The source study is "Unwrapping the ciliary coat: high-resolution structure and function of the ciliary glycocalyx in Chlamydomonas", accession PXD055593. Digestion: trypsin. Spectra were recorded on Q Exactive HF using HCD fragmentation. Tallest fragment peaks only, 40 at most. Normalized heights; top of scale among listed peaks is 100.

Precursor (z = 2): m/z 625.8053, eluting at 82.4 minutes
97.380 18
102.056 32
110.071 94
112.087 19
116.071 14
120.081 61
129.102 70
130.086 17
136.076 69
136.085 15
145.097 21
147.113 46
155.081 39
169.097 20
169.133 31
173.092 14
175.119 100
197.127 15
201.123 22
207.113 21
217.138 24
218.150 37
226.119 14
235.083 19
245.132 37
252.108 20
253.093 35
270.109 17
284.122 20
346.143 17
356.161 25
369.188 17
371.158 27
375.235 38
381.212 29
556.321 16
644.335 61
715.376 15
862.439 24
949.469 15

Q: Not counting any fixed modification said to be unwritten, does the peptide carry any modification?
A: Nope.

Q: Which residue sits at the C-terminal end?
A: Arginine, symbol R.

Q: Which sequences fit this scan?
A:
- ATESFAPGDTVR	99%

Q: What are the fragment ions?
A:
175.119 y1
120.081 Imm-F
644.335 y6
155.081 b2-H2O
375.235 y3
102.056 Imm-E
371.158 b4-H2O
862.439 y8
145.097 a2
284.122 b3-H2O
112.087 Imm-R-NH3
270.109 int PGD
715.376 y7
949.469 y9
173.092 b2
226.119 int APG

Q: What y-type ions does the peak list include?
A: y1, y3, y6, y7, y8 and y9.

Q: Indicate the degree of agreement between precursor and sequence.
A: Referenced to the computed m/z of 625.8042, the error is +1.7 ppm.

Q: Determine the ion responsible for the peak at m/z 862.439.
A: Peak m/z 862.439 -> y8: the last 8 residues (FAPGDTVR), charge 1+.